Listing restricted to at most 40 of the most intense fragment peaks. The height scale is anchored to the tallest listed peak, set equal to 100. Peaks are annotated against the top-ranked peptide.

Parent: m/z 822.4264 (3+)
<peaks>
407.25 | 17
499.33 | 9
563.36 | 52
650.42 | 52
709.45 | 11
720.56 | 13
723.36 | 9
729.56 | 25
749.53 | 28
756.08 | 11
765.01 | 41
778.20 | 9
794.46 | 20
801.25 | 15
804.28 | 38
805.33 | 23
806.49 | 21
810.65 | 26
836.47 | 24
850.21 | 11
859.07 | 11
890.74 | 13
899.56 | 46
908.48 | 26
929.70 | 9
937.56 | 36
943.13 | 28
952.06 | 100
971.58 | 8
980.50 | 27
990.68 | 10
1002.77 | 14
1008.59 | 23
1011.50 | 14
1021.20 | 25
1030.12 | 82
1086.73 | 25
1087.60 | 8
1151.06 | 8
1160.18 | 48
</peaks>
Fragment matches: [(952.06, "b19++"), (1030.12, "b21++"), (650.42, "y6"), (563.36, "y5"), (1160.18, "b23++"), (899.56, "b18-H2O++"), (765.01, "b15++"), (937.56, "y9"), (943.13, "b19-H2O++"), (749.53, "y7"), (980.50, "b20++"), (908.48, "b18++"), (1086.73, "b22++"), (729.56, "b14++"), (1021.20, "b21-H2O++"), (836.47, "y8"), (1008.59, "y10"), (407.25, "y3"), (1011.50, "y20++"), (720.56, "b14-H2O++"), (850.21, "b17-H2O++"), (859.07, "b17++"), (756.08, "b15-H2O++"), (971.58, "b20-H2O++")]
Leading candidate: DSKIPETMNAISGLATSVSGVLM[Oxidation]K (almost certain)
Error: +0.8 ppm
Explained intensity: 76%
Bonds covered: 11 of 23
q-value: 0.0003
Precursor neutral mass: 2464.257 Da
Order not shown by the fragments: D1-I4, P5-L14

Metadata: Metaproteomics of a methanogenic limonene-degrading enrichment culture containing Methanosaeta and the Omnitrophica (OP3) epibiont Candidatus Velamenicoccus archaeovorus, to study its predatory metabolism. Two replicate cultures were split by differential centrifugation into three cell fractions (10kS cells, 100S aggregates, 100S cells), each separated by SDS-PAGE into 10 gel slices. Conditions of this sample: run type: fraction series; organism: Methanosaeta and Candidatus Velamenicoccus archaeovorus (enrichment culture); material: cells; medium: methanogenic medium with limonene as carbon source; extract: 10 000 S pellet (10kS cells); fraction: gel slice 10. Digestion was done with trypsin. The spectra come from LTQ Orbitrap Velos, and fragmentation was by CID. Low-resolution MS/MS; allow 0.5 m/z on fragment masses.